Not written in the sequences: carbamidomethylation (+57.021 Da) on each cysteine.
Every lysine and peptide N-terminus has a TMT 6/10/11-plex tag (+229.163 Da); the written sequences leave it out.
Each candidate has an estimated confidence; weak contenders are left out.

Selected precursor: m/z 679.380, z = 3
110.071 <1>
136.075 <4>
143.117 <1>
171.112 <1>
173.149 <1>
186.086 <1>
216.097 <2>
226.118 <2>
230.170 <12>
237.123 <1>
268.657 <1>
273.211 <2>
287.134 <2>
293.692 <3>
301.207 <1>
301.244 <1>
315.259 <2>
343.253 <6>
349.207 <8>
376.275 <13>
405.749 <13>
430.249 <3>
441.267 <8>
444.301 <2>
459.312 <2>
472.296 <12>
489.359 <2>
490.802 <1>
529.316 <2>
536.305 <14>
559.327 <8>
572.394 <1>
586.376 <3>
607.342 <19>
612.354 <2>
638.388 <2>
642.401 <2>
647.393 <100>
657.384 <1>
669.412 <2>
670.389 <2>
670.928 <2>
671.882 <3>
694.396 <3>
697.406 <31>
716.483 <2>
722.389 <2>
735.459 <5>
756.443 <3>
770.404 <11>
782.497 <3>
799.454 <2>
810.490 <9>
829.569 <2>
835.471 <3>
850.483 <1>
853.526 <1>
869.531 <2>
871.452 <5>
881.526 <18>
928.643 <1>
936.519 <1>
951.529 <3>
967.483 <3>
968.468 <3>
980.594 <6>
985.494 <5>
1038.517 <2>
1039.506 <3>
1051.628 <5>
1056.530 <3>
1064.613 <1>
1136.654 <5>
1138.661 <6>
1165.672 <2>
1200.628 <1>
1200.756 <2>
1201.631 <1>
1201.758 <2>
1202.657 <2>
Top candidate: LEPQIAVANTYACK [secure, 99%]
Modifications: only the fixed ones
Theoretical neutral mass: 2035.1178 Da
Cleavages seen: 12 of 13
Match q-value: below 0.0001
Source protein: Perilipin (PLIN2, A0ABI7YFT5)
Location: 72-85
Measured neutral mass: 2035.118 Da
Order not fixed by the main ion series: P3-Q4
Interpreted peaks:
imm Y	136.075
internal AV-CO	143.117
internal AV	171.112
internal AN	186.086
internal NT	216.097
internal PQ	226.118
cleaved tag	230.170
y2++	268.657
internal ANT	287.134
a1	315.259
b1	343.253
y1	376.275
a2	444.301
b2	472.296
y2	536.305
y3	607.342
a4	669.412
b4	697.406
y4	770.404
a5	782.497
b5	810.490
a6	853.526
y5	871.452
b6	881.526
y6-H2O	967.483
y6-NH3	968.468
b7	980.594
y6	985.494
y7-H2O	1038.517
y7-NH3	1039.506
b8	1051.628
y7	1056.530
b9	1165.672

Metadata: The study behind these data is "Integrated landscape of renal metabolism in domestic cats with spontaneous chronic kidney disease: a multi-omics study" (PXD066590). The sample is from Felis catus. Conditions of this sample: material: kidney cortex. Protease for the digest: trypsin. Instrument: Orbitrap Fusion Lumos.